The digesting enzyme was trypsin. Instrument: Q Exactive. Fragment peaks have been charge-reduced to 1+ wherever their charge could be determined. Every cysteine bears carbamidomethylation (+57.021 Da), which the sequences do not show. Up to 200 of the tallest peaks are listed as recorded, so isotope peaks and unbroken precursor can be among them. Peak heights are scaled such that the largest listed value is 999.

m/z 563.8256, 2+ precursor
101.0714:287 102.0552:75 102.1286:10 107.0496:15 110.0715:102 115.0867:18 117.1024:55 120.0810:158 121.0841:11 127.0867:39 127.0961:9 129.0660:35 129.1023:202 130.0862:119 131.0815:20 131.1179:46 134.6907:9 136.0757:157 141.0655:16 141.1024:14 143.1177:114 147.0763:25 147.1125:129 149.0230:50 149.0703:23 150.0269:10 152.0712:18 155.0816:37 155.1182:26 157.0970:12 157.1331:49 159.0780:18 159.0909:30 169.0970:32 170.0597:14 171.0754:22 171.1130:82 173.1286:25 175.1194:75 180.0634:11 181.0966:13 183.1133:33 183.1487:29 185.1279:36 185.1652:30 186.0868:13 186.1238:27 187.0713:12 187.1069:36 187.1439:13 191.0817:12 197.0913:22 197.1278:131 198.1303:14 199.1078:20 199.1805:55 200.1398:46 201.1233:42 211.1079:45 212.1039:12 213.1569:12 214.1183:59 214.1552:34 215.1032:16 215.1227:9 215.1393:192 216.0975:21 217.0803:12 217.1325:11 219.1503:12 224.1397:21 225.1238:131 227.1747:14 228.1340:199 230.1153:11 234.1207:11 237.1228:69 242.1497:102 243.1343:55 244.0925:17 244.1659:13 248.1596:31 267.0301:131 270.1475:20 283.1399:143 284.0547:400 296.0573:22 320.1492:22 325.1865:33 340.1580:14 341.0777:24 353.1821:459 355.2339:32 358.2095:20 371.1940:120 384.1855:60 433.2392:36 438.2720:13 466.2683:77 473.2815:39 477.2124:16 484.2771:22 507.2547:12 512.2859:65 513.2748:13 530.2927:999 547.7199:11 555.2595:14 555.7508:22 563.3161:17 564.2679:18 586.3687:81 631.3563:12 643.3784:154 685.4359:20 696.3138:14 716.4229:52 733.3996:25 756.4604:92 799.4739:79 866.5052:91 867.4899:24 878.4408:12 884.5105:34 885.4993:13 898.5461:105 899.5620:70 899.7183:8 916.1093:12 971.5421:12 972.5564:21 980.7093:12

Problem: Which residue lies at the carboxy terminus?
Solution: K, lysine.

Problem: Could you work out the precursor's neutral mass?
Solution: 1125.637 Da, which is the difference m/z − 1.00728 multiplied by 2.

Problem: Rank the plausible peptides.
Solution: ELQLIPGQTK - near certain, 99%

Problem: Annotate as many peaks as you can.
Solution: 147.1125 -> y1 | 248.1596 -> y2 | 433.2392 -> y4 | 530.2927 -> y5 | 643.3784 -> y6 | 756.4604 -> y7 | 884.5105 -> y8 | 243.1343 -> b2 | 371.1940 -> b3 | 484.2771 -> b4 | 129.1023 -> y1-H2O | 130.0862 -> y1-NH3 | 358.2095 -> y3-H2O | 512.2859 -> y5-H2O | 866.5052 -> y8-H2O | 867.4899 -> y8-NH3 | 225.1238 -> b2-H2O | 353.1821 -> b3-H2O | 466.2683 -> b4-H2O | 102.0552 -> a1 | 215.1393 -> a2 | 283.1399 -> int. PGQ | 355.2339 -> int. LQL | 384.1855 -> int. PGQT | 101.0714 -> immonium Q